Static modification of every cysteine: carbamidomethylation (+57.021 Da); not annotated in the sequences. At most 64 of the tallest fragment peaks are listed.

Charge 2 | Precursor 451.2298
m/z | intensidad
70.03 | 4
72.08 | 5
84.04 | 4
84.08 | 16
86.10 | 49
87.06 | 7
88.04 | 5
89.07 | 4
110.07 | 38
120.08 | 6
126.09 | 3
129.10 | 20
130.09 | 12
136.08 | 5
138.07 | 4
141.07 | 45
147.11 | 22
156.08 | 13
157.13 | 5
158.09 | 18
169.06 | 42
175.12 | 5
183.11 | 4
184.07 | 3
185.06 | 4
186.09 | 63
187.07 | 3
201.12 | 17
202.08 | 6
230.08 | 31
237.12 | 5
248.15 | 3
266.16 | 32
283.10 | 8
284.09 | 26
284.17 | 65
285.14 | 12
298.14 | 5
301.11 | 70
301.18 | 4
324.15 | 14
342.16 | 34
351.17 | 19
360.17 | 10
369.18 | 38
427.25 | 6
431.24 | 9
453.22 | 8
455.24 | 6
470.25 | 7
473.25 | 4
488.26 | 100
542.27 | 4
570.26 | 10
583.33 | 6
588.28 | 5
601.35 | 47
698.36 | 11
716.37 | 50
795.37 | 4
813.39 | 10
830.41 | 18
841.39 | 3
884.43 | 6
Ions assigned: 147.11 (y1 +K) | 284.17 (y2 +H) | 431.24 (y3 +F) | 488.26 (y4 +G) | 601.35 (y5 +I) | 301.18 (y5(2+)) | 716.37 (y6 +D) | 830.41 (y7 +N) | 186.09 (b2 +AN) | 301.11 (b3 +D) | 129.10 (y1-H2O) | 130.09 (y1-NH3) | 266.16 (y2-H2O) | 470.25 (y4-H2O) | 698.36 (y6-H2O) | 813.39 (y7-NH3) | 169.06 (b2-NH3) | 283.10 (b3-H2O) | 284.09 (b3-NH3) | 158.09 (a2) | 202.08 (int(ND-CO)) | 230.08 (int(ND)) | 285.14 (int(FH)) | 342.16 (int(GFH)) | 455.24 (int(IGFH)) | 84.08 (immonium K-NH3) | 86.10 (immonium L/I) | 87.06 (immonium N) | 88.04 (immonium D) | 110.07 (immonium H) | 120.08 (immonium F)
Candidate peptides:
1. ANDIGFHK - 99%
Formula: C40H60N12O12 | Precursor mass error: -0.4 ppm | Explained intensity: 75% | Cleavages seen: 7 of 7 | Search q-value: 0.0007 | Neutral mass: 900.445 Da

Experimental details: Species in the dataset: Chlamydomonas reinhardtii and Saccharomyces cerevisiae. The sample: material: cell lysate; medium: full medium with 2% glucose; extract: GFP-Trap co-immunoprecipitation, on-bead tryptic digest. Protease for the digest: trypsin. Data were collected on Q Exactive HF. Where isotope peaks gave a fragment's charge, it was converted to its singly charged m/z.